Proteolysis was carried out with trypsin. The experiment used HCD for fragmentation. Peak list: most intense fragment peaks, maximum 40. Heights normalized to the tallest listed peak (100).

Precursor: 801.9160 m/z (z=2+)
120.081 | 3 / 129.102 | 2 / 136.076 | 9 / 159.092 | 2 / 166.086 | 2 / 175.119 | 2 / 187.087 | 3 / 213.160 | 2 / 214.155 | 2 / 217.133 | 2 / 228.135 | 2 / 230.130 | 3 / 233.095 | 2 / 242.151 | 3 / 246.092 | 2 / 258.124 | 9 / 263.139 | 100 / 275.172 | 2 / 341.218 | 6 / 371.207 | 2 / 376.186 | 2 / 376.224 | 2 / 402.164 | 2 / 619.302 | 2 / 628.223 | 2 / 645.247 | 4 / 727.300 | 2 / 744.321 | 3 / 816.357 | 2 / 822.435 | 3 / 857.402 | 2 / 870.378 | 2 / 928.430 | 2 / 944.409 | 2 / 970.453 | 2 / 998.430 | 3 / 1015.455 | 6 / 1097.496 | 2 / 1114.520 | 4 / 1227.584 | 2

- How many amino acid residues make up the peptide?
  15 residues long.

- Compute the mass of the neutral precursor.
  The value is 1601.817 Da, the product of (m/z − 1.00728) and 2.

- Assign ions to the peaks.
  166.09 is y_1+ +F, 263.14 is y_2+ +P, 376.22 is y_3+ +I, 258.12 is b_2+ +AW, 371.21 is b_3+ +I, 816.36 is b_7+, 944.41 is b_9+ +AG, 1015.46 is b_10+ +A, 1114.52 is b_11+ +V, 998.43 is b_10-NH3+, 1097.50 is b_11-NH3+, 230.13 is a_2+, 213.16 is internal VL, 228.14 is internal GAV, 341.22 is internal GAVL, 402.16 is internal TNDA, 120.08 is imm F, 159.09 is imm W

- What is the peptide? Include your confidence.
  AWIDTNDAGAVLIPF
Confidence: 98%

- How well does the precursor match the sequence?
  From the calculated m/z, 801.9118, an error of +5.3 ppm follows.

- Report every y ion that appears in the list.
  y1, y2 and y3.